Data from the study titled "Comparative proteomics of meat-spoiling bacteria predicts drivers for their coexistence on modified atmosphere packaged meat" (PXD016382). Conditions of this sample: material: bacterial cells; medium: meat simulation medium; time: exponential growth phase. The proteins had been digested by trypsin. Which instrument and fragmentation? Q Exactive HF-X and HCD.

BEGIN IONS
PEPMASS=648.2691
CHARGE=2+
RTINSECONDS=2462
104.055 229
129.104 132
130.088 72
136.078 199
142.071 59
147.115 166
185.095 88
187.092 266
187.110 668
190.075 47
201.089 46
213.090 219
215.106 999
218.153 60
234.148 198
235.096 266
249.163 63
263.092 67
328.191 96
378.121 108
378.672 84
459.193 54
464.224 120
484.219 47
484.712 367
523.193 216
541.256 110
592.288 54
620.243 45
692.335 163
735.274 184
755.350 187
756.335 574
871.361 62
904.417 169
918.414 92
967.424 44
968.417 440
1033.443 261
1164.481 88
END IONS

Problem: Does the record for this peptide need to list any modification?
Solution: None.

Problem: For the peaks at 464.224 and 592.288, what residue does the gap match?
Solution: The difference is 128.064, which corresponds to glutamine (Q), residue mass 128.059.

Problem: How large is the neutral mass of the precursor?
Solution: By the relation M = (m/z − 1.00728) × 2, M is 1294.524 Da.

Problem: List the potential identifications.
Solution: MMDYYQGMEK
Certainty: 99%

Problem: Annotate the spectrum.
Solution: immonium M at 104.055 | y1-H2O at 129.104 | y1-NH3 at 130.088 | immonium Y at 136.078 | y1 at 147.115 | a2 at 235.096 | b2 at 263.092 | b3 at 378.121 | y4 at 464.224 | y5 at 592.288 | y6 at 755.350 | y7 at 918.414 | y8 at 1033.443 | y9 at 1164.481

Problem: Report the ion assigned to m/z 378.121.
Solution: It is b3 at m/z 378.121: the first 3 residues (MMD), charge 1+.

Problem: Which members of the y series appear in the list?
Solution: y1, y4, y5, y6, y7, y8 and y9.

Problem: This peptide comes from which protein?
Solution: Heat-inducible transcription repressor HrcA (hrcA, A0A5F0N0W3, Carnobacterium divergens), residues 336 to 345.